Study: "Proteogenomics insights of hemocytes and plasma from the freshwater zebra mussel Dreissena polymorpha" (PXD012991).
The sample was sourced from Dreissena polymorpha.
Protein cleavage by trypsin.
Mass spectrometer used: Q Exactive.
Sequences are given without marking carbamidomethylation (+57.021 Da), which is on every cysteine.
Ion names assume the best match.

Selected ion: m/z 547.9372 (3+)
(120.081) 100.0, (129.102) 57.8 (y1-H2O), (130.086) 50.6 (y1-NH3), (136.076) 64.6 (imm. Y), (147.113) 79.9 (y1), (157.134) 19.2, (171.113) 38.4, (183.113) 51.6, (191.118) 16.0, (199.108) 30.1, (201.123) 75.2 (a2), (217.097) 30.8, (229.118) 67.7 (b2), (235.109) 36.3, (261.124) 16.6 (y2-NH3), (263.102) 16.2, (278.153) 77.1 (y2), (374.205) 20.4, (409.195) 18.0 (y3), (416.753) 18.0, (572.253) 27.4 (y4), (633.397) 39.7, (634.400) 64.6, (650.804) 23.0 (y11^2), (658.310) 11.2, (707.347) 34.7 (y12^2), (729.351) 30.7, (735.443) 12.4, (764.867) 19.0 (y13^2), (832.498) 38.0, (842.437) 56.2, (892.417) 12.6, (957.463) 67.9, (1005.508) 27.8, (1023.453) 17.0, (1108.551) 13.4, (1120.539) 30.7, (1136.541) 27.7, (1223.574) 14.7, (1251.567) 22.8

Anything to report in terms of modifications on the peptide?
No modification to report.

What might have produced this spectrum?
LDLAGRDLTDYMMK, near certain, 98%

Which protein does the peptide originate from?
Actin (DPMN_090930, A0A9D4KZI6), residues 179 to 192 (shared; other genes: 2).

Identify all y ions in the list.
y1, y2, y3, y4, y11, y12 and y13.

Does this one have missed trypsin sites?
Cleavage was missed after R6, for a total of 1.